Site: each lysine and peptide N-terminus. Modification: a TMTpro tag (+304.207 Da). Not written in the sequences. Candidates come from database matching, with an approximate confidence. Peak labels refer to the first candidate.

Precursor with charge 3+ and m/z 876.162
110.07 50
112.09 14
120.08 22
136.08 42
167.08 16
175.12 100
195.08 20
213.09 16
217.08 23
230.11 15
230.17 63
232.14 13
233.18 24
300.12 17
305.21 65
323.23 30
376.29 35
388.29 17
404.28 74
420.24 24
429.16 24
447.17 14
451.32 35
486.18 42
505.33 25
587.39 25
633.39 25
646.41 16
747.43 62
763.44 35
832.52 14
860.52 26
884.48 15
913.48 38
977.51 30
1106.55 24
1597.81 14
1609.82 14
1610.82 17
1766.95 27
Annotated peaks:
y1: 175.12
b1: 404.28
cleaved tag: 305.21
b4: 747.43
a1: 376.29
y9: 977.51
y13: 1766.95
b5: 860.52
y5: 587.39
b3: 633.39
b2: 505.33
y10: 1106.55
imm(R-NH3): 112.09
a5: 832.52
Proposed peptides:
* VTQNLPMKEGCTEVSLLR, probability 0.99
Molecular formula: C101[13C]14H198N26[15N]4O34S2
Backbone bonds with an ion: 9 of 17
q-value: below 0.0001
Protein match: Heterogeneous nuclear ribonucleoprotein U-like protein 2 (HNRNPUL2, Q1KMD3)
Protein positions: 298-315
Precursor neutral mass: 2625.464 Da

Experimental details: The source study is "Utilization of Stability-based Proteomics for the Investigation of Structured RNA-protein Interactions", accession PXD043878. The sample was prepared from Homo sapiens. Proteins were subjected to digestion with trypsin. Instrument and fragmentation method: Orbitrap Exploris 480, HCD.